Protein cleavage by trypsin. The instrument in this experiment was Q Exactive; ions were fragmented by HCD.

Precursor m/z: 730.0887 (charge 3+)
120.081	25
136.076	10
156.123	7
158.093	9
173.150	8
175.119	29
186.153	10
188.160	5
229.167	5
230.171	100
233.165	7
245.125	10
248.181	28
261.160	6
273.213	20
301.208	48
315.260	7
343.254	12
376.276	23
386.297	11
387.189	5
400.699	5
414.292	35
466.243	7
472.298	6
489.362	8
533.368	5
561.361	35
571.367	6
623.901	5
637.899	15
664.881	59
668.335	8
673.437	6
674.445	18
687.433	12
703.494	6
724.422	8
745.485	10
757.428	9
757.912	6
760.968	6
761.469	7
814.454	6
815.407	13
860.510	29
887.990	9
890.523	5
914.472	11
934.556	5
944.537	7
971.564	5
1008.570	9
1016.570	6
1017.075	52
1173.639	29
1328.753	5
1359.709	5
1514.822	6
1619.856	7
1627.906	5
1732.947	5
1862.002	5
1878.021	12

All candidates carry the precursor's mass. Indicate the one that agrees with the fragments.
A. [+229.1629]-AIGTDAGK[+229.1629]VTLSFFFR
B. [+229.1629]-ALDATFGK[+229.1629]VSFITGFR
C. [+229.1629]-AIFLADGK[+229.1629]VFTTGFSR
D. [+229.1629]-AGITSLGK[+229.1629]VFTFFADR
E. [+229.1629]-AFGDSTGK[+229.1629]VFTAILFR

The peptide is [+229.1629]-AIFLADGK[+229.1629]VFTTGFSR (C). Matched fragment ions of the b and y series: 7 for A, 5 for B, 23 for C, 3 for D and 3 for E.

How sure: confident, 99%
Annotation: F immonium = 120.081; y1-NH3 = 158.093; y1 = 175.119; tag ion = 230.171; internal-IF-CO = 233.165; y2-NH3 = 245.125; internal-IF = 261.160; a1 = 273.213; b1 = 301.208; a2 = 386.297; b2 = 414.292; y4 = 466.243; a3 = 533.368; b3 = 561.361; b8++ = 637.899; y10++ = 664.881; y6 = 668.335; b4 = 674.445; b9++ = 687.433; precursor-NH3+++ = 724.422; b5 = 745.485; y12++ = 757.912; b10++ = 760.968; b10++ M+1 = 761.469; y13++ = 814.454; y7 = 815.407; b6 = 860.510; y14++ = 887.990; b13++ = 890.523; y8 = 914.472; y15++ = 944.537; y10 = 1328.753; y12 = 1514.822; y13 = 1627.906